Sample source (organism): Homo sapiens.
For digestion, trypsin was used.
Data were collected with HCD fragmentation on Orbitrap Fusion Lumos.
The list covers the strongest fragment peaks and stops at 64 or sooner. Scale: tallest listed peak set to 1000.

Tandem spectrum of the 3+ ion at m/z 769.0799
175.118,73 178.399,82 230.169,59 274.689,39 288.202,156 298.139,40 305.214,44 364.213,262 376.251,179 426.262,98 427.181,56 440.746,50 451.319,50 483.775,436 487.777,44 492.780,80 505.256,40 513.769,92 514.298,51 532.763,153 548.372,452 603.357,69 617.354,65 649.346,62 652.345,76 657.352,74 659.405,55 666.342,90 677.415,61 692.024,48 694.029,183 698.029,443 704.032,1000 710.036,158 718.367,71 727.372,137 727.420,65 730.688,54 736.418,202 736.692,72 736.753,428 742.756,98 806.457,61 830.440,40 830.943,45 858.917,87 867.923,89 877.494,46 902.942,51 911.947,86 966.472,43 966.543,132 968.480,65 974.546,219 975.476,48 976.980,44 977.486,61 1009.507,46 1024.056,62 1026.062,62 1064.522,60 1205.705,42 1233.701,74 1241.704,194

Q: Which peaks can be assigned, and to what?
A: 451.319 (y1+ +K[TMTpro]), 548.372 (y2+ +P), 274.689 (y2++), 677.415 (y3+ +E), 806.457 (y4+ +E), 877.494 (y5+ +A), 974.546 (y6+ +P), 487.777 (y6++), 1241.704 (y9+ +PGL), 1064.522 (b6+), 532.763 (b6++), 666.342 (b9++ +PGL), 659.405 (y3-H2O+), 426.262 (b5-H3PO4++), 966.543 (b6-H3PO4+), 483.775 (b6-H3PO4++), 1233.701 (b9-H3PO4+), 617.354 (b9-H3PO4++), 830.440 (b13-H3PO4++), 736.418 (p-H3PO4+++), 298.139 (int(PAE)), 427.181 (int(PAEE)), 305.214 (whole tag), 736.753 (p-H3PO4+++ isotope), 830.943 (b13-H3PO4++ isotope)

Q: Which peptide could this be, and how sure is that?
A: [TMTpro]-IHRAS[Phospho]DPGLPAEEPK[TMTpro], secure, 99%